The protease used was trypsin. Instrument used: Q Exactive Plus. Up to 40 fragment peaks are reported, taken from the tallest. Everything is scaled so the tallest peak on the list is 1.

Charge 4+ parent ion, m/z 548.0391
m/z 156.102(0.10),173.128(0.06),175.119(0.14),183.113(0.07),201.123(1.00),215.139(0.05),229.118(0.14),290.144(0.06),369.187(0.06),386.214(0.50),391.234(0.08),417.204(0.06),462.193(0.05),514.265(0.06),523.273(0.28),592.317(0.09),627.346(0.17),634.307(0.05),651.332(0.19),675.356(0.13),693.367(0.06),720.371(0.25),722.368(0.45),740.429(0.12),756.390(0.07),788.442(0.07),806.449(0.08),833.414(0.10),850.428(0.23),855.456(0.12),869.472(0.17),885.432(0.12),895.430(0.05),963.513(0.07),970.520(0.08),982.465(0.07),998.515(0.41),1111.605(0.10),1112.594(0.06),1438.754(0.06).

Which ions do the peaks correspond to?
175.119 y1 | 386.214 y3 | 523.273 y4 | 651.332 y5 | 722.368 y6 | 850.428 y7 | 963.513 y8 | 229.118 b2 | 740.429 b6 | 855.456 b7 | 369.187 y3-NH3 | 634.307 y5-NH3 | 417.204 y7-NH3++ | 201.123 a2 | 514.265 internal LRED

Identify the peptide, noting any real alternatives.
DIILREDLEELQAQHPNR (prob. 99%)

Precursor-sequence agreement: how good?
theoretical_mz=548.0382; error=+1.7 ppm.

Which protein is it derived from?
NADH-cytochrome b5 reductase (JEQ12_004036, A0A835ZX95), residues 219 to 236.